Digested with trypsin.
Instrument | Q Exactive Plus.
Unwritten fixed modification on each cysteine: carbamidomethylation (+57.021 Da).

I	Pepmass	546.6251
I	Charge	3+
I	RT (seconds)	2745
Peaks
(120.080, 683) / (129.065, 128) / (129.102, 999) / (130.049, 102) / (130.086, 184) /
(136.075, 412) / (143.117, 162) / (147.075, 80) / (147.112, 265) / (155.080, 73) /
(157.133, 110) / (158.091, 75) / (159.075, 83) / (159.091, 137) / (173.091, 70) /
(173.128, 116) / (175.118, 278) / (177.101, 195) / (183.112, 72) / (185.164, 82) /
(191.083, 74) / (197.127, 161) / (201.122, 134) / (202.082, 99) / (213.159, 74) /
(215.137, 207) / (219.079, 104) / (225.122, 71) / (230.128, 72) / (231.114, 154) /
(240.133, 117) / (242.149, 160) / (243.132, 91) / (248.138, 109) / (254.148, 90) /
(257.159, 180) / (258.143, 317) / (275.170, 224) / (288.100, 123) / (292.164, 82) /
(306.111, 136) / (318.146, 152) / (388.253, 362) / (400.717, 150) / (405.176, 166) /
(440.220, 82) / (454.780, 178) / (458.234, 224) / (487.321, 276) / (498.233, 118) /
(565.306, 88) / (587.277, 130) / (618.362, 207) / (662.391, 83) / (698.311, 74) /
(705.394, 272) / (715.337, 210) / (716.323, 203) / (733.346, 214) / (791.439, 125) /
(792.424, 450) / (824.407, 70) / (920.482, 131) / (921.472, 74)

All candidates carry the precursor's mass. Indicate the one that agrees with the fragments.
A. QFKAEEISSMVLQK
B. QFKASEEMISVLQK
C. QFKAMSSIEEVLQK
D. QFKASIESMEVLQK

A, which is QFKAEEISSMVLQK. Matched b and y ions: 8 for A, 4 for B, 4 for C and 4 for D.

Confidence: firm, 99%
Labelled peaks:
mz,ion
147.11,y1
275.17,y2
388.25,y3
487.32,y4
618.36,y5
705.39,y6
792.42,y7
733.35,b6
129.10,y1-H2O
130.09,y1-NH3
257.16,y2-H2O
258.14,y2-NH3
458.23,b4-NH3
587.28,b5-NH3
715.34,b6-H2O
716.32,b6-NH3
248.14,a2
288.10,int(SSM-H2O)
306.11,int(SSM)
318.15,int(SMV)
405.18,int(SSMV)
120.08,F immonium